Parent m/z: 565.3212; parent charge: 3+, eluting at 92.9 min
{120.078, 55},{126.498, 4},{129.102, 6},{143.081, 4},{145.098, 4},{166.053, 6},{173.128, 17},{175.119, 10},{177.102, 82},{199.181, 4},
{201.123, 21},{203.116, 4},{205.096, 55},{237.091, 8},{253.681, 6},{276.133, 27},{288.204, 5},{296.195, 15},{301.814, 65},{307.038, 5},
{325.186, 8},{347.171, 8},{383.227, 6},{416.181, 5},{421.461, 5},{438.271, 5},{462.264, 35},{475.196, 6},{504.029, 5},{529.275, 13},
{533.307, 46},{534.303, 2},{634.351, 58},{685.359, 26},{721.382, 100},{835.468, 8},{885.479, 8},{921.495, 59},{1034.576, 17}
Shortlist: {"GFAALSLLSLSTASSLR": 0.99}
Modifications: none
Elemental formula: C75H128N20O24
Error: +0.4 ppm
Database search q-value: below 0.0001
Protein: 6-phosphogluconate dehydrogenase C-terminal domain-like protein (SMACR_00365, A0A8S8ZJG6)
Precursor neutral mass: 1692.942 Da
Peak labels:
721.382: y7
177.102: a2
921.495: y9
634.351: y6
120.078: immonium F
205.096: b2
533.307: y5
462.264: y4
276.133: b3
201.123: LS internal
1034.576: y10
173.128: LS-CO internal
529.275: b6-H2O
175.119: y1
347.171: b4
288.204: y2
143.081: AA internal

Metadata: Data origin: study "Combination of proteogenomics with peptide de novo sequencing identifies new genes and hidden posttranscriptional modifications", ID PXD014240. The sample analysed here came from Sordaria macrospora. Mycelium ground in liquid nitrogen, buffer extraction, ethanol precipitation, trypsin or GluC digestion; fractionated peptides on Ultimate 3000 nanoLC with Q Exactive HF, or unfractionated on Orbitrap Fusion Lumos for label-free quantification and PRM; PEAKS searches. Digest: trypsin.